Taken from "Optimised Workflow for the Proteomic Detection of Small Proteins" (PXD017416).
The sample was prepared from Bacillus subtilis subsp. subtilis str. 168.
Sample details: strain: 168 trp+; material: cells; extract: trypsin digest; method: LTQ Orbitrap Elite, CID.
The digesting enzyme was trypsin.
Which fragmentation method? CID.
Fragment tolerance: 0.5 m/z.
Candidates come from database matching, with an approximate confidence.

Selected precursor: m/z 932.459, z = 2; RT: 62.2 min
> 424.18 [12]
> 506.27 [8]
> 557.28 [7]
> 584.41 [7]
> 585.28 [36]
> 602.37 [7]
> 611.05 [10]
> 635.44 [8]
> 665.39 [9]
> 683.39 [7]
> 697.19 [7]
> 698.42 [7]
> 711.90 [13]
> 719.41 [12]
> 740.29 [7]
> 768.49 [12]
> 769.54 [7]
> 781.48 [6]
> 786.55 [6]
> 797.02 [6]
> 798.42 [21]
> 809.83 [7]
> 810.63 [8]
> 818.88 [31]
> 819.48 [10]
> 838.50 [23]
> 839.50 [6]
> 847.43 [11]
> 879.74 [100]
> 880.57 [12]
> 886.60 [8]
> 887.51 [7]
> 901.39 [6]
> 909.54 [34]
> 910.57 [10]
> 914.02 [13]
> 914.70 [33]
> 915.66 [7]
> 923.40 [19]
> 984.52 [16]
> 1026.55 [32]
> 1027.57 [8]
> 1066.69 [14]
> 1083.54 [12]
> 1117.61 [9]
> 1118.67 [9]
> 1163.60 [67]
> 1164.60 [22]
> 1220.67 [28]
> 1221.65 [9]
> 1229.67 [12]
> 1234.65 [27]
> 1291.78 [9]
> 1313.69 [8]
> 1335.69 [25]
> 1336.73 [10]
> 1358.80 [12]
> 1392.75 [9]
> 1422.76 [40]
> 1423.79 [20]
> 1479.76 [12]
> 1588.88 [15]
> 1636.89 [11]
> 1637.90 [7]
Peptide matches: unassigned
Observed mass: 1862.903 Da